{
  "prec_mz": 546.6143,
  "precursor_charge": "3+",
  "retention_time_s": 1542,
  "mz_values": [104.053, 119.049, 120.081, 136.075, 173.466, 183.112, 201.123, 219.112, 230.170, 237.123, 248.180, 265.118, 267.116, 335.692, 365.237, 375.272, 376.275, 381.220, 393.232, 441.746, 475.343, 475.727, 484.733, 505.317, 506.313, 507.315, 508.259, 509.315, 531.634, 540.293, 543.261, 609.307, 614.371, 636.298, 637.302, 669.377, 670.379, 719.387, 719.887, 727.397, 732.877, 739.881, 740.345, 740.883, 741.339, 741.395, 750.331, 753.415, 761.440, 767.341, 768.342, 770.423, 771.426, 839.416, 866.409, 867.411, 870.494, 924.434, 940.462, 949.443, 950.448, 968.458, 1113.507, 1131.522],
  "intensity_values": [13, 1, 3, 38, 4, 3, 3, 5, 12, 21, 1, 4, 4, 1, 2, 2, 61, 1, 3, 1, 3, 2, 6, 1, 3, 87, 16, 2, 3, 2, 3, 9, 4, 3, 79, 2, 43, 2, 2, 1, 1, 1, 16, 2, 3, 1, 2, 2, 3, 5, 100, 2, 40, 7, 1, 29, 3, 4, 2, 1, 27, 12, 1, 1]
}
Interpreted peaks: 376.275 y(1) | 507.315 y(2) | 670.379 y(3) | 335.692 y(3)(2+) | 771.426 y(4) | 870.494 y(5) | 393.232 b(1) | 508.259 b(2) | 637.302 b(3) | 768.342 b(4) | 867.411 b(5) | 968.458 b(6) | 1131.522 b(7) | 753.415 y(4)-H2O | 750.331 b(4)-H2O | 950.448 b(6)-H2O | 1113.507 b(7)-H2O | 365.237 a(1) | 609.307 a(3) | 740.345 a(4) | 839.416 a(5) | 940.462 a(6) | 183.112 VT-H2O internal | 201.123 VT internal | 237.123 TY-CO internal | 265.118 TY internal | 104.053 imm. M | 136.075 imm. Y | 230.170 intact tag
Suggested sequence: [TMT6plex]-YDEMVTYMK[TMT6plex]
Assignment confidence: confident
Close rivals: none close
Elemental formula: C68[13C]8H118N12[15N]2O21S2
Monoisotopic mass: 1636.8246 Da
Precursor mass error: -2.2 ppm
Intensity explained: 88%
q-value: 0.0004
Species: Chaetomium thermophilum
Order not shown by the fragments: none

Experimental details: Organism of origin: Thermochaetoides thermophila. Experimental condition: strain: CGMCC 3.17990; material: mycelium; medium: CCM medium; time: 3 days growth; temperature: 30, 50 and 55 °C mixed in one TMT set; fraction: 2. enzyme=trypsin. The instrument in this experiment was Q Exactive Plus; ions were fragmented by HCD.